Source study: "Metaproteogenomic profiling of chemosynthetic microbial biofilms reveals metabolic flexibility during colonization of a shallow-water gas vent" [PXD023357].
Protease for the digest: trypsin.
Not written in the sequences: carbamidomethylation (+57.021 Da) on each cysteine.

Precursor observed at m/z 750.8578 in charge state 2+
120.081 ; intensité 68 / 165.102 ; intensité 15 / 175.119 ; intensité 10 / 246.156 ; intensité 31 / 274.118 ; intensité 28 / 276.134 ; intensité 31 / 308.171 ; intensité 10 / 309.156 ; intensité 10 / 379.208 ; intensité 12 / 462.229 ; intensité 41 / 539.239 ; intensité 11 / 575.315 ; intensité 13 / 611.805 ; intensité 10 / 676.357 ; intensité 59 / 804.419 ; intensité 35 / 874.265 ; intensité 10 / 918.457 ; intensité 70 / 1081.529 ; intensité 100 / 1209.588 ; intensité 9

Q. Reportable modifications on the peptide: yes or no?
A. No modifications to list.

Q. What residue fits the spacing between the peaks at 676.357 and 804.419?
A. It works out to 128.062, which fits glutamine (Q) (residue mass 128.059).

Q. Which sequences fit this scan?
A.
#1 GSFQYNQTLSEAR	99%

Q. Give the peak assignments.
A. {"175.12": "y1", "246.16": "y2", "462.23": "y4", "575.32": "y5", "676.36": "y6", "804.42": "y7", "918.46": "y8", "1081.53": "y9", "1209.59": "y10", "274.12": "b3-18", "276.13": "internal FQ", "120.08": "imm. F"}

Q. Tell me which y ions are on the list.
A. y1, y2, y4, y5, y6, y7, y8, y9 and y10.

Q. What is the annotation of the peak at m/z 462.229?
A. What appears at m/z 462.229 is y4, namely the last 4 residues (SEAR), charge 1+.

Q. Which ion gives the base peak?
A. The m/z 1081.529 peak is y9, meaning the last 9 residues (YNQTLSEAR), charge 1+.

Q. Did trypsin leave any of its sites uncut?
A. None present.